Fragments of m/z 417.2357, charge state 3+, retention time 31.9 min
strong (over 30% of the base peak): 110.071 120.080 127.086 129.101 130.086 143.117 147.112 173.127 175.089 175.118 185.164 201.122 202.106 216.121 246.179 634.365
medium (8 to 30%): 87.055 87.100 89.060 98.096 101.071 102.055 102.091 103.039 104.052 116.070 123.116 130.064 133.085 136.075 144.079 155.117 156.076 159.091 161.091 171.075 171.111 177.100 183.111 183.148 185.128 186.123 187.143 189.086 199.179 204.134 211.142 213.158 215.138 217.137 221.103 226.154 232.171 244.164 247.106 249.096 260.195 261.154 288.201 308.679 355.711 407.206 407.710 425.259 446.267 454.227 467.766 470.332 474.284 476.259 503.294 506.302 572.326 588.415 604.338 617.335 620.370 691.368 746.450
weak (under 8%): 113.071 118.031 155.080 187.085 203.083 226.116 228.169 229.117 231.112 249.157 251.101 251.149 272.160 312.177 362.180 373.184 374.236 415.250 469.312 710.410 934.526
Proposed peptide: AMLSTGFK(+57.02)IPK (confidence 70%)
Measured neutral mass: 1248.685 Da
Marked peaks: imm(M) = 104.052, imm(F) = 120.080, y1-18 = 129.101, y1-17 = 130.086, y1 = 147.112, a2 = 175.089, b2 = 203.083, y2-18 = 226.154, y2 = 244.164, y7-18^2+ = 415.250, y8^2+ = 467.766, y6 = 746.450, y8 = 934.526

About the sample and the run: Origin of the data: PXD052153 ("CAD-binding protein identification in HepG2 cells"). Organism: Homo sapiens. Sample conditions: strain: HepG2; material: cell lysate; genotype: stable expression of FLAG-tagged CAD; treatment: pull-down with bait FLAG-CAD; extract: anti-FLAG M2 affinity purification, on-bead tryptic digest. Digestion: trypsin. Acquisition details: instrument Q Exactive, fragmentation HCD.